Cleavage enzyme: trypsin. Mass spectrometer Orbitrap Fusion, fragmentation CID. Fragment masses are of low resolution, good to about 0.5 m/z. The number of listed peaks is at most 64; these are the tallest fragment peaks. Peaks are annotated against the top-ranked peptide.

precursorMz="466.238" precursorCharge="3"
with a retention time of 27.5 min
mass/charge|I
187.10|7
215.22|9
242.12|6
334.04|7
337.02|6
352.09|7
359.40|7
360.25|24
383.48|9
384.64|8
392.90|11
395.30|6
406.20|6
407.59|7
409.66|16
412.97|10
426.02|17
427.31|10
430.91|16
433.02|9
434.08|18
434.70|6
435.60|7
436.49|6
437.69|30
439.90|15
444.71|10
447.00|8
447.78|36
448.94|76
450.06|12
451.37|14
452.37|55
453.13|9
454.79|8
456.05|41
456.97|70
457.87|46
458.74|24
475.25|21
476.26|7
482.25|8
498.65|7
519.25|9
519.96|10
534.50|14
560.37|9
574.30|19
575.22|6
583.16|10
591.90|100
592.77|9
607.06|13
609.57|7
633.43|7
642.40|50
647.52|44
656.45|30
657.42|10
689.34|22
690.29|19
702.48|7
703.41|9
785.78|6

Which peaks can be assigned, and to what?
360.25 y3 +GQR; 475.25 y4 +D; 574.30 y5 +V; 703.41 y6 +E; 534.50 y10++; 591.90 y11++ +D; 642.40 y12++ +T; 215.22 b2 +LT; 519.25 b10++; 187.10 a2; 476.26 y4 13C; 575.22 y5 13C

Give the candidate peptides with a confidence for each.
1. LTDAHGVEVDGQR - 99%

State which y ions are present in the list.
y3, y4, y5, y6, y10, y11 and y12.

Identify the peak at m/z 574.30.
m/z 574.30 is identified as y5, representing the last 5 residues (VDGQR), charge 1+.

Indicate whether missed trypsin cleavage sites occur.
Missed cleavages: none.

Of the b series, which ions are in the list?
b2 and b10.